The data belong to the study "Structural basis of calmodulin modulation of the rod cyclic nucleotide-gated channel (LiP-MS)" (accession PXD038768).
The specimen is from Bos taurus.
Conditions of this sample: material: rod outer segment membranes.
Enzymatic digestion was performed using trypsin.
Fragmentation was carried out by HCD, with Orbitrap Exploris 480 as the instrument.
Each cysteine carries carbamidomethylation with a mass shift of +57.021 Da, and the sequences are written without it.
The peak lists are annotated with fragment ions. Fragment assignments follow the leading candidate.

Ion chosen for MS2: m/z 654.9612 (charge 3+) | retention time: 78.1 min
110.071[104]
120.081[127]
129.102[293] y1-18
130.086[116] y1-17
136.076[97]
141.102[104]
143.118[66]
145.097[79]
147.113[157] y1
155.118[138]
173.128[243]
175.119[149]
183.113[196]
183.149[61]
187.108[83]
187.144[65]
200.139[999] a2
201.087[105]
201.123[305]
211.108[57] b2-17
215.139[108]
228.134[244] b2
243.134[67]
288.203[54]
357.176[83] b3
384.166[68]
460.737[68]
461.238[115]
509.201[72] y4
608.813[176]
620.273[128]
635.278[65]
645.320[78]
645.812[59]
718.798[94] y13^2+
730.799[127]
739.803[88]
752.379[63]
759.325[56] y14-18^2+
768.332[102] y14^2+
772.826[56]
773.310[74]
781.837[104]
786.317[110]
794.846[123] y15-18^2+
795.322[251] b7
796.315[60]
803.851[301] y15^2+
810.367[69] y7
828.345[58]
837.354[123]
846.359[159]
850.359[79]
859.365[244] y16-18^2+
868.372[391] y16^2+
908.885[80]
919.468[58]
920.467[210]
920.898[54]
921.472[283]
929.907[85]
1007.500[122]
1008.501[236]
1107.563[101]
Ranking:
1) NLEAVETLGSTSTICSDK and a potassium ion in place of a proton (+37.956 Da), position not fixed by the fragments	toss-up, 40%